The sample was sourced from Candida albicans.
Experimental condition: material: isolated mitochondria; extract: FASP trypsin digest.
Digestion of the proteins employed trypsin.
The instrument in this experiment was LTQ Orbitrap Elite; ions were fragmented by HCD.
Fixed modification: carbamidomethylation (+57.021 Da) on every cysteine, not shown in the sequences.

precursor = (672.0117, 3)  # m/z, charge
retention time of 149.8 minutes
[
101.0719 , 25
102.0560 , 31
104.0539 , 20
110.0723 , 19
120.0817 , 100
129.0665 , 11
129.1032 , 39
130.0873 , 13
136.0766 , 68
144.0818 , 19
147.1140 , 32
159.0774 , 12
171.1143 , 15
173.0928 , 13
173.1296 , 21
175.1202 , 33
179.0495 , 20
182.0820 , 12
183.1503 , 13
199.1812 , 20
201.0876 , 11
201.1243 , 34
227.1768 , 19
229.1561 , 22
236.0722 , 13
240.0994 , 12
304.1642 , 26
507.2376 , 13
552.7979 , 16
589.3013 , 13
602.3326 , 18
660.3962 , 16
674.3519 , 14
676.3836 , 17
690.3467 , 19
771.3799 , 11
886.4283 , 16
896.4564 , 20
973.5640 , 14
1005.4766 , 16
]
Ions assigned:
175.1202: y(1)+
102.0560: imm. E
304.1642: y(2)+
101.0719: imm. Q
896.4564: b(8)+
690.3467: y(6)+
171.1143: a(2)+
589.3013: y(5)+
Sequence: TPQQIAQELSDLTGLDER (90%)
Formula: C84H140N24O33 | Calculated mass: 2013.0015 Da | Share of listed intensity explained: 21% | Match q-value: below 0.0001 | Source protein: Small ribosomal subunit protein uS5m (CAALFM_C110470WA, A0A1D8PEV9) | Organism: Candida albicans